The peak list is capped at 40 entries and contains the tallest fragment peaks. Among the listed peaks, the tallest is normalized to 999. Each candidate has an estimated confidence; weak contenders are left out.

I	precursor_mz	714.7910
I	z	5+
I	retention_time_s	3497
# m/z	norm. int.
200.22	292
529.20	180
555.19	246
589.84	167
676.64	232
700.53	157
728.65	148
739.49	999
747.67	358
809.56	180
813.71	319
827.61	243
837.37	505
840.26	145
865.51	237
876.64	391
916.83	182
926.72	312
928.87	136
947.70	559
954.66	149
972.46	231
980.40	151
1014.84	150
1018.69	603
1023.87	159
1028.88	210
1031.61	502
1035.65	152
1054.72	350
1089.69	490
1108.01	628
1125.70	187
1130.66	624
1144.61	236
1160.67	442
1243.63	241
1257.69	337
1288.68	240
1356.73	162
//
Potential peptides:
* ILSDVTHSTVFGVPASKSTQLLQAAAAEASLNKSK: 99%
Formula: C156H261N43O52 | Calculated mass: 3568.9101 Da | Precursor error: +2.4 ppm | Intensity explained: 45% | Protein match: AP2-associated protein kinase 1 isoform X1 (AAK1, A0ABM5EP71) | Location: 637-671 | Measured neutral mass: 3568.919 Da | Order not shown by the fragments: I1-T9, F11-G12, P14-A15, K17-Q20, S30-K35
Peaks accounted for:
- 1108.01: y22^2
- 1018.69: y10
- 947.70: y9
- 1089.69: y11
- 1160.67: y12
- 876.64: y8
- 747.67: y7
- 1257.69: b12
- 1288.68: y13
- 676.64: y6
- 1028.88: b20^2
- 1356.73: b13
- 1023.87: y20^2
- 1035.65: b10-18
- 980.40: y19^2
- 1014.84: y20-18^2
- 954.66: b9
- 840.26: y25^3

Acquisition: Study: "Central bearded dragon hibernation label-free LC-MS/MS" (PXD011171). Organism(s): Pogona vitticeps. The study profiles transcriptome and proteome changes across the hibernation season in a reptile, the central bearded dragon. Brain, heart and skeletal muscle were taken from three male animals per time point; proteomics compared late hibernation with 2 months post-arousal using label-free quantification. Digestion enzyme: trypsin. MS instrument: Orbitrap Fusion Lumos. The fragment scans are low resolution (about ±0.5 m/z).